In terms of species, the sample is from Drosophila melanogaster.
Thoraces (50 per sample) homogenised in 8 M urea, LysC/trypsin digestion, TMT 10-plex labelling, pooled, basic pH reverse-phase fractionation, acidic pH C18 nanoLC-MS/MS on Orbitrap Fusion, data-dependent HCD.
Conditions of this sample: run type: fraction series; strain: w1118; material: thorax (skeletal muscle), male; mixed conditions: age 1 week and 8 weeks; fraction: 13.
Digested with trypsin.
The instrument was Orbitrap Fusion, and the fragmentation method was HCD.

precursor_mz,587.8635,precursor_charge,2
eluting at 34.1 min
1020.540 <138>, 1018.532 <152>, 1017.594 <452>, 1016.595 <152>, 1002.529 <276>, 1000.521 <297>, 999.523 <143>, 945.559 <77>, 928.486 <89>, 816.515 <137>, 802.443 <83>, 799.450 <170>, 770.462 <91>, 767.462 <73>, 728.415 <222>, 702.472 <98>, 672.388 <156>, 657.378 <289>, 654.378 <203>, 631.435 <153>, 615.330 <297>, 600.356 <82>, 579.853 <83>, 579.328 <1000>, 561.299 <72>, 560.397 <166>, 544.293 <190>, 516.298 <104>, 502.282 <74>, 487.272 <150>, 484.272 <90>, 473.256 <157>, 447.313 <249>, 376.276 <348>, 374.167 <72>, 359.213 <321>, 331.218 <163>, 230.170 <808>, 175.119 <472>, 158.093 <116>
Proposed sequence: (tmt)-ENAALAK(tmt)
Confidence: 0.99
Other candidates: none
Molecular formula: C46[13C]8H93N11[15N]2O15; Matched intensity: 42%; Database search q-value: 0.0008; Protein: AaRS-interacting multifunctional protein 1 (AIMP1, A1Z7K8); Protein positions: 72-78; Neutral mass: 1173.712 Da; Order not shown by the fragments: none
What each peak is: 230.170 -> intact tag, 331.218 -> a1, 359.213 -> b1, 376.276 -> y1, 447.313 -> y2, 473.256 -> b2, 516.298 -> a3, 544.293 -> b3, 560.397 -> y3, 615.330 -> b4, 631.435 -> y4, 702.472 -> y5, 728.415 -> b5, 799.450 -> b6, 816.515 -> y6